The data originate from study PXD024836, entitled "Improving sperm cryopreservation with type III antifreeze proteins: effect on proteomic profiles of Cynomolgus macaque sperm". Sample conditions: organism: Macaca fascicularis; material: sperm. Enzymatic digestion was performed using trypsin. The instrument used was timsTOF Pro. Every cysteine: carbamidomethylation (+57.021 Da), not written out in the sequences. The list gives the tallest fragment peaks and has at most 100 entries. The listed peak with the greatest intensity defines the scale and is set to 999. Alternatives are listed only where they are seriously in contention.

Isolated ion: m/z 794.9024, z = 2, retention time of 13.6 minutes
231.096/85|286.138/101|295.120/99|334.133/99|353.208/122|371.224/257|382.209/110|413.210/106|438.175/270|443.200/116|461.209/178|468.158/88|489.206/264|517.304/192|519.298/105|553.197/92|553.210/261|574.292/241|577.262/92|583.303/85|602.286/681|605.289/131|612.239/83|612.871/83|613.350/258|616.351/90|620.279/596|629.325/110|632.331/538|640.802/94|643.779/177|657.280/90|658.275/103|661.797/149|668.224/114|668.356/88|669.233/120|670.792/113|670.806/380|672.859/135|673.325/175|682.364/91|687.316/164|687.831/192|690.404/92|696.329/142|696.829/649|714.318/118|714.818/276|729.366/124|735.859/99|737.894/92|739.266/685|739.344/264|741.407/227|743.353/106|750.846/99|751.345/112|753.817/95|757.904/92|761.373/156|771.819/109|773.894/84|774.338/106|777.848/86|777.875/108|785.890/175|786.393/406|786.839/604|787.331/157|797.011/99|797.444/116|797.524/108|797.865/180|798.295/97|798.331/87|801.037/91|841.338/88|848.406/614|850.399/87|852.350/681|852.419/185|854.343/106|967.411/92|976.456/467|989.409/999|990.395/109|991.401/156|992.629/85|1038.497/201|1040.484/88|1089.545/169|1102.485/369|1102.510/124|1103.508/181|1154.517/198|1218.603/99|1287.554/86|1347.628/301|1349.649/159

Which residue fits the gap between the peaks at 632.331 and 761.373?
For a gap of 129.042, the match is glutamate (E), with residue mass 129.043.

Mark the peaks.
517.304 is y4, 632.331 is y5, 761.373 is y6, 848.406 is y7, 976.456 is y8, 1089.545 is y9, 1347.628 is y11, 371.224 is b3, 613.350 is b5, 741.407 is b6, 729.366 is y12-H2O++, 786.393 is precursor-NH3++

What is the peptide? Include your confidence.
LKEELQSEDLQTR
Certainty: very strong, 99%
Apparently also in the isolation window: YSTHLHLADDCMK (2+, m/z 795.85): 489.206 is b4, 553.210 is y4, 602.286 is b5, 739.266 is y6, 739.344 is b6, 852.350 is y7, 989.409 is y8, 1038.497 is b9, 1102.485 is y9